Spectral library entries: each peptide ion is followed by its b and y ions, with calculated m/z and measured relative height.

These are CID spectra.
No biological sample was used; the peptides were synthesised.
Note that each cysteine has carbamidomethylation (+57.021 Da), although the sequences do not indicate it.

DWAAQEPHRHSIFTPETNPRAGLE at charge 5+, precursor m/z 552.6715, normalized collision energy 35
261.145   23 <y2>
273.156   1 <y5 2+>
302.114   244 <b2>
318.166   11 <y3>
321.682   186 <y6 2+>
364.505   3 <b9 3+>
373.151   38 <b3>
378.704   111 <y7 2+>
389.203   30 <y4>
429.227   139 <y8 2+>
439.202   11 <b11 3+>
444.188   18 <b4>
468.204   19 <b8 2+>
476.897   115 <b12 3+>
525.920   443 <b13 3+>
542.275   55 <y10 2+>
559.602   115 <b14 3+>
572.246   17 <b5>
591.953   40 <b15 3+>
592.799   70 <y11 2+>
642.357   999 <y6>
654.670   146 <y17 3+>
658.300   43 <b11 2+>
666.333   48 <y12 2+>
701.289   326 <b6>
706.664   174 <b18 3+>
714.842   57 <b12 2+>
722.875   12 <y13 2+>
756.400   147 <y7>
766.391   138 <y14 2+>
772.721   22 <y20 3+>
788.376   49 <b13 2+>
791.049   6 <b20 3+>
796.400   9 <y21 3+>
798.342   9 <b7>
814.728   6 <b21 3+>
820.079   6 <y22 3+>
833.735   779 <b22 3+>
834.921   544 <y15 2+>
838.900   249 <b14 2+>
857.448   25 <y8>
871.430   1 <b23 3+>
912.971   2 <y16 2+>
935.401   2 <b8>
951.948   108 <b16 2+>
981.501   1 <y17 2+>
986.490   1 <y9>
1002.472   20 <b17 2+>
1030.027   1 <y18 2+>
1091.502   1 <b9>
1184.591   1 <y11>
1228.561   1 <b10>
1250.099   1 <b22 2+>

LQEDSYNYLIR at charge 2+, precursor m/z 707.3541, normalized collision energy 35
242.150   168 <b2>
288.203   67 <y2>
371.193   80 <b3>
401.287   133 <y3>
421.232   3 <y6 2+>
486.219   57 <b4>
564.350   102 <y4>
573.251   46 <b5>
586.783   13 <y9 2+>
650.812   114 <y10 2+>
678.393   172 <y5>
736.315   37 <b6>
841.457   165 <y6>
850.358   32 <b7>
928.489   203 <y7>
1013.421   50 <b8>
1043.516   299 <y8>
1126.505   56 <b9>
1172.558   999 <y9>
1239.589   86 <b10>
1300.617   2 <y10>

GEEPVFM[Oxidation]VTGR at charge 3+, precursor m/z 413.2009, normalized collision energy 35
167.098   5 <y3 2+>
175.119   18 <y1>
187.071   678 <b2>
232.140   12 <y2>
290.150   51 <y5 2+>
316.114   521 <b3>
333.188   109 <y3>
363.684   195 <y6 2+>
413.167   1 <b4>
413.218   1 <y7 2+>
432.257   182 <y4>
461.744   999 <y8 2+>
512.235   86 <b5>
526.266   708 <y9 2+>
579.292   42 <y5>
590.787   3 <y10 2+>
659.304   39 <b6>
726.360   19 <y6>
806.339   9 <b7>
825.429   3 <y7>
905.407   1 <b8>

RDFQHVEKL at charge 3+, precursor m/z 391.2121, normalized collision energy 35
132.102   139 <y1>
195.123   8 <y3 2+>
210.106   2 <b3 2+>
244.658   10 <y4 2+>
260.197   136 <y2>
272.135   284 <b2>
274.135   29 <b4 2+>
313.187   340 <y5 2+>
342.664   999 <b5 2+>
377.216   95 <y6 2+>
389.239   2 <y3>
419.204   105 <b3>
450.751   264 <y7 2+>
456.720   479 <b7 2+>
488.308   471 <y4>
508.264   18 <y8 2+>
520.767   593 <b8 2+>
547.262   611 <b4>
625.367   191 <y5>
684.321   173 <b5>
753.425   1 <y6>
783.390   120 <b6>
900.494   2 <y7>
912.432   76 <b7>
1015.521   1 <y8>

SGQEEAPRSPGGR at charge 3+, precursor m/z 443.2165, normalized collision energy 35
145.061   86 <b2>
145.085   86 <y3 2+>
175.119   2 <y1>
193.611   4 <y4 2+>
237.127   2 <y5 2+>
273.119   71 <b3>
289.162   4 <y3>
315.178   22 <y6 2+>
363.704   479 <y7 2+>
386.215   24 <y4>
399.222   602 <y8 2+>
402.162   94 <b4>
428.201   18 <b8 2+>
463.744   404 <y9 2+>
471.717   18 <b9 2+>
473.247   13 <y5>
528.265   999 <y10 2+>
531.205   54 <b5>
548.755   6 <b11 2+>
577.265   2 <b12 2+>
592.294   527 <y11 2+>
602.242   37 <b6>
620.805   216 <y12 2+>
629.348   2 <y6>
699.294   2 <b7>
726.401   1 <y7>
797.438   1 <y8>
942.428   1 <b9>
1055.523   1 <y10>

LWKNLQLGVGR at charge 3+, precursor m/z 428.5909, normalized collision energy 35
166.108   1 <y3 2+>
175.119   4 <y1>
194.619   3 <y4 2+>
232.140   36 <y2>
251.161   36 <y5 2+>
300.171   158 <b2>
315.190   23 <y6 2+>
328.200   14 <b5 2+>
331.209   52 <y3>
371.732   11 <y7 2+>
388.230   396 <y4>
392.229   146 <b6 2+>
428.266   1 <b3>
448.771   97 <b7 2+>
477.282   18 <b8 2+>
492.801   999 <y9 2+>
501.314   278 <y5>
526.816   7 <b9 2+>
542.309   11 <b4>
555.327   1 <b10 2+>
585.841   280 <y10 2+>
629.373   12 <y6>
655.393   26 <b5>
742.457   2 <y7>
783.451   46 <b6>
856.500   15 <y8>
896.535   2 <b7>
953.557   1 <b8>
984.595   1 <y9>
1052.625   1 <b9>

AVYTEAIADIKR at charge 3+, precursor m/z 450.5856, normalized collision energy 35
152.111   1 <y2 2+>
171.113   57 <b2>
175.119   2 <y1>
208.653   3 <y3 2+>
266.166   2 <y4 2+>
301.685   2 <y5 2+>
303.214   1 <y2>
334.176   8 <b3>
358.227   2 <y6 2+>
393.745   51 <y7 2+>
416.298   2 <y3>
435.224   5 <b4>
458.267   10 <y8 2+>
508.790   74 <y9 2+>
531.325   1 <y4>
564.266   1 <b5>
588.319   1 <b11 2+>
590.322   999 <y10 2+>
602.362   3 <y5>
635.304   1 <b6>
639.856   11 <y11 2+>
715.446   1 <y6>
748.388   1 <b7>
786.483   1 <y7>
819.425   1 <b8>
915.526   1 <y8>
934.452   1 <b9>
1016.573   1 <y9>

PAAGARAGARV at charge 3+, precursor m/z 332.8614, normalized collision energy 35
118.086   4 <y1>
169.097   96 <b2>
201.627   1 <y4 2+>
237.145   8 <y5 2+>
240.134   16 <b3>
262.651   8 <b6 2+>
274.187   3 <y2>
297.156   5 <b4>
298.169   6 <b7 2+>
315.196   110 <y6 2+>
326.680   999 <b8 2+>
345.224   3 <y3>
350.714   159 <y7 2+>
368.193   7 <b5>
379.225   109 <y8 2+>
402.246   15 <y4>
414.744   759 <y9 2+>
440.249   42 <b10 2+>
450.262   616 <y10 2+>
473.283   10 <y5>
524.294   1 <b6>
652.353   1 <b8>

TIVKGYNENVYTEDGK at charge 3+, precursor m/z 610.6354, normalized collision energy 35
204.134   21 <y2>
215.139   104 <b2>
275.129   2 <y5 2+>
314.207   49 <b3>
319.161   23 <y3>
331.697   2 <b6 2+>
356.661   65 <y6 2+>
388.719   6 <b7 2+>
406.195   20 <y7 2+>
442.302   33 <b4>
448.204   60 <y4>
453.240   49 <b8 2+>
463.217   46 <y8 2+>
499.324   5 <b5>
510.261   354 <b9 2+>
527.738   20 <y9 2+>
549.251   259 <y5>
559.796   842 <b10 2+>
584.759   25 <y10 2+>
641.327   55 <b11 2+>
662.387   28 <b6>
666.291   6 <y11 2+>
712.315   999 <y6>
756.372   13 <b13 2+>
758.849   39 <y13 2+>
776.430   26 <b7>
808.384   907 <y14 2+>
811.383   109 <y7>
813.886   54 <b14 2+>
842.397   4 <b15 2+>
864.926   16 <y15 2+>
905.473   66 <b8>
925.426   60 <y8>
1019.516   118 <b9>
1054.469   6 <y9>
1118.584   44 <b10>
1168.512   1 <y10>
1281.647   2 <b11>
1388.596   1 <y12>

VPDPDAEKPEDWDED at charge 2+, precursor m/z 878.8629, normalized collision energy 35
263.087   12 <y2>
312.155   154 <b3>
378.114   27 <y3>
409.208   7 <b4>
475.235   8 <b9 2+>
517.209   12 <y8 2+>
524.235   209 <b5>
564.194   160 <y4>
595.272   63 <b6>
597.270   67 <b11 2+>
617.249   12 <y10 2+>
679.221   48 <y5>
690.309   229 <b12 2+>
723.289   654 <y12 2+>
724.315   385 <b7>
747.823   999 <b13 2+>
780.802   63 <y13 2+>
808.263   39 <y6>
812.344   515 <b14 2+>
829.329   750 <y14 2+>
852.410   509 <b8>
905.316   579 <y7>
949.463   20 <b9>
1033.411   312 <y8>
1078.505   200 <b10>
1162.453   103 <y9>
1193.532   491 <b11>
1233.491   358 <y10>
1348.518   51 <y11>
1379.611   102 <b12>
1445.570   595 <y12>
1494.638   92 <b13>
1560.597   165 <y13>
1623.681   2 <b14>
1657.650   9 <y14>

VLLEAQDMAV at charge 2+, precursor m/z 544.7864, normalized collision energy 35
189.123   20 <y2>
213.160   17 <b2>
320.164   16 <y3>
326.244   116 <b3>
455.286   84 <b4>
526.324   999 <b5>
563.249   32 <y5>
634.286   17 <y6>
654.382   18 <b6>
763.329   6 <y7>
769.409   9 <b7>
876.413   6 <y8>
900.450   17 <b8>
971.487   350 <b9>
989.497   19 <y9>